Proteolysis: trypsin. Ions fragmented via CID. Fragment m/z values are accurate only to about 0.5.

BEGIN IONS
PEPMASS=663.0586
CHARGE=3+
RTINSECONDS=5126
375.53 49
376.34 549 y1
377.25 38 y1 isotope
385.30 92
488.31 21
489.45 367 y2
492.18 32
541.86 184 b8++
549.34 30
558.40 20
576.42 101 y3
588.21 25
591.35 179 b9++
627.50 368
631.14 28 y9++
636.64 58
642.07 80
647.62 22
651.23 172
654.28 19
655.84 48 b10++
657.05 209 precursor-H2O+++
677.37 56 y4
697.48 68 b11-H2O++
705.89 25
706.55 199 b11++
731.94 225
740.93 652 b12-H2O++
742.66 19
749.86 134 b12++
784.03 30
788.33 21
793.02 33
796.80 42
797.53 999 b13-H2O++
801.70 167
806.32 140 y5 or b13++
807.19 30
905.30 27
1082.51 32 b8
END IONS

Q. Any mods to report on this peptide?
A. Yes. To be listed: a TMT 6/10/11-plex tag on the N-terminus and a TMT 6/10/11-plex tag on K14.

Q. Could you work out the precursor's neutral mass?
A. Evaluating 3 × (m/z − 1.00728) gives 1986.154 Da.

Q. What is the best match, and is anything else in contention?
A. (+229.16)-VLNGNQQVVETSLK(+229.16)
Probability correct: 99%
Not ruled out: nothing close

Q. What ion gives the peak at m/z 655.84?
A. The peak at m/z 655.84 belongs to b10++, i.e. the first 10 residues (VLNGNQQVVE), charge 2+.

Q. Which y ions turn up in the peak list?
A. y1, y2, y3, y4 and y9.

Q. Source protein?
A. FMR1-interacting protein NUFIP2 (Nufip2, Q5F2E7), residues 124 to 137.

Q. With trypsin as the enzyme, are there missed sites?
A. The peptide contains none.